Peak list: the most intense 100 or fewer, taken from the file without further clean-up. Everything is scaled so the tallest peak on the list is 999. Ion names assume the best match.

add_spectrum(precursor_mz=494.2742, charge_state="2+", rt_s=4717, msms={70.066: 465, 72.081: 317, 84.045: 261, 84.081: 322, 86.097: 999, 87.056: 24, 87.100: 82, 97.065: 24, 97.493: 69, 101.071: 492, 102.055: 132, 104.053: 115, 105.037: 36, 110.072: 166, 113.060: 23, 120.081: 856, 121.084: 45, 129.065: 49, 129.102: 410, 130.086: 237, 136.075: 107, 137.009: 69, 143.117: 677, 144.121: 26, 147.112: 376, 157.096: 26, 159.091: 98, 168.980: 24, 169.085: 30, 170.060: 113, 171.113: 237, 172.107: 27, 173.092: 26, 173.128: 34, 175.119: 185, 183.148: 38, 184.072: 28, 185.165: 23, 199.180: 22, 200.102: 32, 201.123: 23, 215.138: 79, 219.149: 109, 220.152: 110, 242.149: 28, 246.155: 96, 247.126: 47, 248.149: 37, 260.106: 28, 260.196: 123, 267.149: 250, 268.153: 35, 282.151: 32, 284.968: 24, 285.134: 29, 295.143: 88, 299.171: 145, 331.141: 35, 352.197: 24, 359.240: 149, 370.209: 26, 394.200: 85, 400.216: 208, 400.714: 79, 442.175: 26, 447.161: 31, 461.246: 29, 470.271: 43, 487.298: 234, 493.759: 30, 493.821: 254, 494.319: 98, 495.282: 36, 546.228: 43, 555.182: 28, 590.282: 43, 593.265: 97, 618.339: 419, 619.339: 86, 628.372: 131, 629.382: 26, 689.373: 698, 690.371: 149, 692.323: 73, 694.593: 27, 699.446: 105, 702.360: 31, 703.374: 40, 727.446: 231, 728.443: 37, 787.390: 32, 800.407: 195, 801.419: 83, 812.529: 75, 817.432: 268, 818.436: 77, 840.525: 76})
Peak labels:
84.05 imm Q-NH3
86.10 imm L/I
87.10 imm L/I iso1
101.07 imm Q
104.05 imm M
143.12 a(2)
144.12 a(2) iso1
171.11 b(2)
175.12 y(1)
246.16 y(2)
299.17 b(3)
331.14 int QAM
352.20 b(4)-H2O
359.24 y(3)
370.21 b(4)
470.27 y(4)-NH3
487.30 y(4)
618.34 y(5)
619.34 y(5) iso1
689.37 y(6)
690.37 y(6) iso1
800.41 y(7)-NH3
817.43 y(7)
818.44 y(7) iso1
Peptide call: GLQAMQLAR, probability 0.99
Calculated mass: 986.5331 Da; Precursor mass error: +0.7 ppm; Explained intensity: 44%; Bond coverage: 7 of 8; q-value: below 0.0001; Order not fixed by the main ion series: G1-L2

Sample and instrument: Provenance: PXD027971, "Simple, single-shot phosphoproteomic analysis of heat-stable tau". Organisms in this study: Macaca mulatta and Rattus norvegicus. The protease here was trypsin. Mass spectrometer used: Q Exactive.